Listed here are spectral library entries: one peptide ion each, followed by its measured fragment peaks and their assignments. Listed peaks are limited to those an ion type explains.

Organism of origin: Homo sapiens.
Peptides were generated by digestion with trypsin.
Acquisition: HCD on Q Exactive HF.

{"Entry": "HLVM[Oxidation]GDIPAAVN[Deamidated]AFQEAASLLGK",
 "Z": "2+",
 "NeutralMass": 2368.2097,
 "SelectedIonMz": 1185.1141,
 "mzs": [120.0811, 129.1024, 147.1126, 204.1343, 223.1552, 240.1345, 251.1502, 276.1341, 317.2179, 332.2083, 350.2175, 405.1778, 419.1603, 497.2555, 517.3361, 605.3023, 669.3020, 718.3881, 782.3859, 1021.5145, 1120.5803, 1134.6130, 1249.6427, 1587.8430],
 "intensities": [25, 24, 14, 31, 54, 22, 100, 13, 28, 68, 28, 13, 15, 13, 22, 34, 73, 29, 60, 18, 20, 25, 24, 26],
 "annotation": ["imm(F)", "y_1-H2O", "y_1", "y_2", "a_2", "internal PAA", "b_2", "internal FQ", "y_3", "b_3-H2O", "b_3", "internal FQE", "internal VM[Oxidation]GD", "b_4", "y_5", "b_6-CH4SO", "b_6", "b_7-CH4SO", "b_7", "b_10", "b_11", "y_11", "y_12", "y_16"]}
Conf.: good

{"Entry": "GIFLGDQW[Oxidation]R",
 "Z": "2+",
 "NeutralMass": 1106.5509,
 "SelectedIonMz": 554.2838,
 "mzs": [120.0810, 143.1179, 158.0919, 171.1128, 175.1189, 233.1647, 261.1598, 318.1808, 359.1838, 360.1621, 377.1939, 505.2511, 620.2780, 677.2996, 790.3835, 937.4526],
 "intensities": [100, 28, 6, 11, 25, 40, 12, 9, 8, 3, 3, 20, 3, 32, 13, 8],
 "annotation": ["imm(F)", "a_2", "y_1-NH3", "b_2", "y_1", "internal IF-CO", "internal IF", "b_3", "y_2-H2O", "y_2-NH3", "y_2", "y_3", "y_4", "y_5", "y_6", "y_7"]}
Conf.: good